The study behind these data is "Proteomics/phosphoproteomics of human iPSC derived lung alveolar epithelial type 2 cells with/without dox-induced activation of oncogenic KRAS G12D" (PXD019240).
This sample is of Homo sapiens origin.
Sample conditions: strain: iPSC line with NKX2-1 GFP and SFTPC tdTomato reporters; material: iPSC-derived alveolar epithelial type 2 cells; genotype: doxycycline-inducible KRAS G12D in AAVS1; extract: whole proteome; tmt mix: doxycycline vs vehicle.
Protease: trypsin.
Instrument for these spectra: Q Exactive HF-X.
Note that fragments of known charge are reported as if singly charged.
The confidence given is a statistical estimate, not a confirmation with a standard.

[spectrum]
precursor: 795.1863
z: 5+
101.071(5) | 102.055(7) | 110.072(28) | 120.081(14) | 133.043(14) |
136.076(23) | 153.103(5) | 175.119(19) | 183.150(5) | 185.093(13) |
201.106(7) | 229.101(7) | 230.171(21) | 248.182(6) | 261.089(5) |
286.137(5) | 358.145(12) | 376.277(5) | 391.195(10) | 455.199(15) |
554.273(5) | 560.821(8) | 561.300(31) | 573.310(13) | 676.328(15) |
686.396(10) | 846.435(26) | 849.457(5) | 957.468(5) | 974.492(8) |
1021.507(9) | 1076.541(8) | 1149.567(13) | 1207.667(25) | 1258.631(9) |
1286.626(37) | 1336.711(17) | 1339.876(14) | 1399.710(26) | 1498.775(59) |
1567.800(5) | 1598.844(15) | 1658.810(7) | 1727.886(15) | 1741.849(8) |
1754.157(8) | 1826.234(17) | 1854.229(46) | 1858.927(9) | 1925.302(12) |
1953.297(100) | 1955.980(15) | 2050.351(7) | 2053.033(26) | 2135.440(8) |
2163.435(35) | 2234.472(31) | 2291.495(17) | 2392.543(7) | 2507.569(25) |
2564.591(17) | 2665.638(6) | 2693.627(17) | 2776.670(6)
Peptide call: (tmt)-IDDIYGDQHLVC(cam)TC(cam)PPMEVYESPFSEQK(tmt)R - 99%
Mods: a TMT 6/10/11-plex tag on the N-terminus, carbamidomethylation on C12, carbamidomethylation on C14 and a TMT 6/10/11-plex tag on K28
Elemental formula: C168[13C]8H269N41[15N]2O55S3
Precursor mass error: +0.1 ppm
Share of listed intensity explained: 47%
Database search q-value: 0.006
From protein: Glycine dehydrogenase (decarboxylating), mitochondrial (GLDC, P23378)
Neutral mass: 3970.895 Da
Explained peaks:
y1 +R 175.119
y7++ 560.821
y8 +S 1207.667
y9 +E 1336.711
y11 +VY 1598.844
y12 +E 1727.886
y13 +M 1858.927
y14 +P 1955.980
y15 +P 2053.033
b3 +(tmt)-IDD 573.310
b4 +I 686.396
b5 +Y 849.457
b7 +GD 1021.507
b8 +Q 1149.567
b9 +H 1286.626
b10 +L 1399.710
b11 +V 1498.775
b12 +C(cam) 1658.810
b13-H2O 1741.849
a9 1258.631
internal PME 358.145
internal PPME 455.199
immonium Q 101.071
immonium E 102.055
immonium H 110.072
immonium F 120.081
immonium C(cam) 133.043
immonium Y 136.076
cleaved tag 230.171